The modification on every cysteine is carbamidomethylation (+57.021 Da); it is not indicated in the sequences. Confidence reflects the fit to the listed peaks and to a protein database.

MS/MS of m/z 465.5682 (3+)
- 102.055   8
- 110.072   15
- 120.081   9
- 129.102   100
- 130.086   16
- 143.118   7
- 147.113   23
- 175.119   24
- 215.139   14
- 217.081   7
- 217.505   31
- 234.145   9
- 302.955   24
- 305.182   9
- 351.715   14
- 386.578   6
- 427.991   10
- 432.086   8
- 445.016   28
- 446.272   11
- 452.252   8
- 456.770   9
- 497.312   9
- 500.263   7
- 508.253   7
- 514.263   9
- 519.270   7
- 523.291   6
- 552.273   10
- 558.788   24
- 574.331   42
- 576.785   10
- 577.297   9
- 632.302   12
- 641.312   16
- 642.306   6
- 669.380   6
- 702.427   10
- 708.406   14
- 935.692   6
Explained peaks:
y1 +K 147.113
y2 +S 234.145
y3 +A 305.182
y4 +F 452.252
y5 +A 523.291
y7 +GK 708.406
y10^2 +NSQ 519.270
y11^2 +D 576.785
y12^2 +E 641.312
y1-H2O 129.102
y1-NH3 130.086
y12-H2O^2 632.302
a2 215.139
immonium E 102.055
immonium F 120.081
Likeliest peptide: IEDNSQGKAFASK (prob. 99%)
Modifications: none
Mass error: -0.7 ppm
Explained intensity: 43%
Bond coverage: 9 of 12
Protein's organism: Homo sapiens
Residues the ladder does not order: N4-Q6, G7-K8

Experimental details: Sample from Homo sapiens. Experimental condition: strain: HEK293; material: cells; extract: FLAG immunoprecipitation. Protease used: trypsin. These are HCD spectra acquired on Q Exactive HF.